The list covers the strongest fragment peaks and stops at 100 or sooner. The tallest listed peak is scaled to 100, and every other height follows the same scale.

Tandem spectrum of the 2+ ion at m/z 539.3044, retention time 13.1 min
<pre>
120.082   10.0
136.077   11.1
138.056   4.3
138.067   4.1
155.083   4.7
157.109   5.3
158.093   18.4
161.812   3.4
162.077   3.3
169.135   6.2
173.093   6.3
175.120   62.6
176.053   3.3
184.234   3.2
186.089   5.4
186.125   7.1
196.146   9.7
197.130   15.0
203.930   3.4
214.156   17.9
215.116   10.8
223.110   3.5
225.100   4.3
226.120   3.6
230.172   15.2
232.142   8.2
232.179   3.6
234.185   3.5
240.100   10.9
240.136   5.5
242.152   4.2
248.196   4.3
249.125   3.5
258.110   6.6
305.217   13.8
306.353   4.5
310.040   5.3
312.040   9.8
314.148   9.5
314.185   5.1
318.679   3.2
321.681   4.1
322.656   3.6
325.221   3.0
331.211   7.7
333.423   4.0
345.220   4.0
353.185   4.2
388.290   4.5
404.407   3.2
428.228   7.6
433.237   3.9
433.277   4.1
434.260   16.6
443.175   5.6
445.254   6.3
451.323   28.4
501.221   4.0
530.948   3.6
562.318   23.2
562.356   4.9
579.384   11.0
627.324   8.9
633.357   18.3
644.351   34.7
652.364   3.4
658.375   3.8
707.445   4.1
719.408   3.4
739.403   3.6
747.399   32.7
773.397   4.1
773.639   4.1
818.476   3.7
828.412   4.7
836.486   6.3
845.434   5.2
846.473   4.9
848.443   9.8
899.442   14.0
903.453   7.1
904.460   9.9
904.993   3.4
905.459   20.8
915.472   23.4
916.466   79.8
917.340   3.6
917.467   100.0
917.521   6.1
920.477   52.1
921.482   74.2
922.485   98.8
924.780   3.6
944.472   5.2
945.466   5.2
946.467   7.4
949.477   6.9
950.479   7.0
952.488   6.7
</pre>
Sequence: (tmtpro)-EQANVGR
Assignment confidence: confident
Modifications: a TMTpro tag on the N-terminus | Elemental formula: C38[13C]7H77N13[15N]2O15 | Error: +4.0 ppm | Share of listed intensity explained: 25% | Bond coverage: 6 of 6 | From protein: Roundabout homolog 1 (Robo1, O89026) | Location: 1579-1585 | Neutral mass: 1076.594 Da
Explained peaks: y1-H2O = 157.109, y1-NH3 = 158.093, y1 = 175.120, y2-NH3 = 215.116, y2 = 232.142, cleaved tag = 305.217, QAN internal = 314.148, y3-NH3 = 314.185, y3 = 331.211, y4-NH3 = 428.228, b1 = 434.260, y4 = 445.254, b2 = 562.318, y6-NH3 = 627.324, b3 = 633.357, y6 = 644.351, a4 = 719.408, b4 = 747.399, a5 = 818.476, b5 = 846.473

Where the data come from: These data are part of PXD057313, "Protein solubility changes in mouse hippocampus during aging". The origin of the sample is Mus musculus. Protein digestion was performed with trypsin. Setup: Orbitrap Exploris 480, HCD.